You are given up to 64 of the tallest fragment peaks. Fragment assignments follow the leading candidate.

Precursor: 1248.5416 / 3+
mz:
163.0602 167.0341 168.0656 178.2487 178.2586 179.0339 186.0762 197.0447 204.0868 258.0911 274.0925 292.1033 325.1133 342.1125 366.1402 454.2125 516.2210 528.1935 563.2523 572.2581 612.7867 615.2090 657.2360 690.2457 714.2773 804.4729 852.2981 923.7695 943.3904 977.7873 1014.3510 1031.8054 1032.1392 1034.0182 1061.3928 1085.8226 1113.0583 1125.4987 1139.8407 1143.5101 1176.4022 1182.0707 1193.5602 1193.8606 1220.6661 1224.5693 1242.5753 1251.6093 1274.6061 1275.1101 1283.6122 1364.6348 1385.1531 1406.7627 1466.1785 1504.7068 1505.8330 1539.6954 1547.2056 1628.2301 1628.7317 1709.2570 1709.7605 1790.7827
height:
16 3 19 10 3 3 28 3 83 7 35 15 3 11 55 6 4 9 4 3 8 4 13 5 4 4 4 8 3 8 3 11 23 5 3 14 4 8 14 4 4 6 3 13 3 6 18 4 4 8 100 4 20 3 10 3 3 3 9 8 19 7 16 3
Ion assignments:
oxonium HexNAc-2H2O	168.0656
oxonium HexNAc-H2O	186.0762
oxonium HexNAc	204.0868
y2	342.1125
oxonium HexHexNAc	366.1402
oxonium Hex2HexNAc	528.1935
y5	615.2090
y6	714.2773
b8	804.4729
Y2+++	923.7695
Y3+++	977.7873
Y4+++	1031.8054
Y4+++ M+1	1032.1392
y9	1061.3928
Y5+++	1085.8226
Y0++	1182.0707
Y1++	1283.6122
Y2++	1385.1531
Y3++	1466.1785
Y4++	1547.2056
Y5++	1628.2301
Y5++ M+1	1628.7317
Best candidate: LAGKPTHVNVSVVM(ox)AEVDGTC(cam)Y carrying about 1378 Da of N-glycan of unsettled composition, taking the precursor as the M+2 isotope peak
P(correct): 0.90
Precursor neutral mass: 3742.603 Da

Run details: Biological source: Homo sapiens. The peptides come from proteins digested with trypsin. MS/MS on Orbitrap Fusion Lumos, fragmentation by HCD.